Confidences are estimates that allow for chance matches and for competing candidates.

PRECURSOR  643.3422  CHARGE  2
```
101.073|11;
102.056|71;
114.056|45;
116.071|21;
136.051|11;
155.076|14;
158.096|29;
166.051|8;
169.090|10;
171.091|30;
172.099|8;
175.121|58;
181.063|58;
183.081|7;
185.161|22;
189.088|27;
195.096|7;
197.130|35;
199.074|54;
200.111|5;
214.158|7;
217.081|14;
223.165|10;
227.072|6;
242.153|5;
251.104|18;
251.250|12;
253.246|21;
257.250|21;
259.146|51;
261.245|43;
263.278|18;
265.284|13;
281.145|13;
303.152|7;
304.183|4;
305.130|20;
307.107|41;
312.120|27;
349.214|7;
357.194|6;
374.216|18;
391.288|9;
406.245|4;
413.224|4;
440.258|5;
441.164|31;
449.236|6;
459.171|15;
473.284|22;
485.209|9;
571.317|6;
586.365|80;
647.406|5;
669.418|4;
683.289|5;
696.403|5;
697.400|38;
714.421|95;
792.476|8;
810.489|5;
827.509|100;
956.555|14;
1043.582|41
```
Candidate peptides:
* [Acetyl]-AESELQLVAQR - very high, 99%
Modified residues: acetylation on the N-terminus
Molecular formula: C54H92N16O20
Share of listed intensity explained: 50%
Cleavages seen: 9 of 10
Neutral mass: 1284.670 Da
Stretches of unproven order: A9-Q10
Ions assigned:
```
101.073|11 ?;
102.056|71 immonium E;
114.056|45 b(1);
116.071|21 ?;
136.051|11 ?;
155.076|14 ?;
158.096|29 ?;
166.051|8 ?;
169.090|10 ?;
171.091|30 ?;
172.099|8 ?;
175.121|58 y(1);
181.063|58 ?;
183.081|7 ?;
185.161|22 ?;
189.088|27 internal ES-CO;
195.096|7 ?;
197.130|35 ?;
199.074|54 ?;
200.111|5 ?;
214.158|7 ?;
217.081|14 internal ES;
223.165|10 ?;
227.072|6 ?;
242.153|5 ?;
251.104|18 ?;
251.250|12 ?;
253.246|21 ?;
257.250|21 ?;
259.146|51 ?;
261.245|43 ?;
263.278|18 ?;
265.284|13 ?;
281.145|13 ?;
303.152|7 ?;
304.183|4 ?;
305.130|20 ?;
307.107|41 ?;
312.120|27 b(3)-H2O;
349.214|7 ?;
357.194|6 y(3)-NH3;
374.216|18 y(3);
391.288|9 ?;
406.245|4 ?;
413.224|4 ?;
440.258|5 ?;
441.164|31 b(4)-H2O;
449.236|6 ?;
459.171|15 b(4);
473.284|22 y(4);
485.209|9 ?;
571.317|6 ?;
586.365|80 y(5);
647.406|5 ?;
669.418|4 ?;
683.289|5 b(6)-NH3;
696.403|5 ?;
697.400|38 y(6)-NH3;
714.421|95 y(6);
792.476|8 ?;
810.489|5 y(7)-NH3;
827.509|100 y(7);
956.555|14 y(8);
1043.582|41 y(9)
```

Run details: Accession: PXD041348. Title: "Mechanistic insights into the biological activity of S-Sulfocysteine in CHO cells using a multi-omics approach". Species sampled: Cricetulus griseus. The sample: run type: fraction series; strain: CHO-K1 GS; material: cells; extract: tryptic peptides, high pH reversed-phase fraction; fraction: fraction 1. Enzyme used for proteolysis: trypsin. Mass spectrometer used: timsTOF Pro.